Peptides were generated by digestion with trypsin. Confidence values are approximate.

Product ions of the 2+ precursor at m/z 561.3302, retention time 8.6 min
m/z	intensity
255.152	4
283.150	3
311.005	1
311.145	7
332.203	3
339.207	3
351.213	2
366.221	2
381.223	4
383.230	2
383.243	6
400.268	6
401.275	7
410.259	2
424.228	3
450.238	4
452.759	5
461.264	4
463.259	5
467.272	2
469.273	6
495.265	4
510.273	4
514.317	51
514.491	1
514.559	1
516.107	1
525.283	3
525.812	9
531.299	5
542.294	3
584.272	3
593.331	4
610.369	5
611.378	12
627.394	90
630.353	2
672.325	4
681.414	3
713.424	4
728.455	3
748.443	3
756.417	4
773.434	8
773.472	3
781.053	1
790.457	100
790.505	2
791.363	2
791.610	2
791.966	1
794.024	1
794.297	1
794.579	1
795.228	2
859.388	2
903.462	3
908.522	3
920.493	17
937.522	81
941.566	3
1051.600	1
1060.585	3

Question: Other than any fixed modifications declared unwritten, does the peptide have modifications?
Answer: None.

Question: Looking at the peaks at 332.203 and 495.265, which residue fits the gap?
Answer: Observed difference: 163.062. Matching residue: tyrosine (Y). Residue mass: 163.063.

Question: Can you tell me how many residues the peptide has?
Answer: 9 amino acid residues.

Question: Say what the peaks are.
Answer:
y3: 400.268
y4: 514.317
y5: 627.394
y6: 790.457
y7: 937.522
y7^2: 469.273
y8^2: 525.812
b3: 332.203
b4: 495.265
y2-17: 255.152
y3-17: 383.243
y5-17: 610.369
y6-17: 773.434
y7-17: 920.493
internal-LFY: 424.228

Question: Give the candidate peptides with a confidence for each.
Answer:
1. ALFYINKPR (confidence 99%)

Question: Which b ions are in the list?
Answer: b3 and b4.

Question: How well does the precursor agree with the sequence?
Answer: The m/z should be 561.3269 in theory, so the error is +5.8 ppm.

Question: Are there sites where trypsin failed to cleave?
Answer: Zero missed sites.

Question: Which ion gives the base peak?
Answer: The m/z 790.457 peak is y6, meaning the last 6 residues (YINKPR), charge 1+.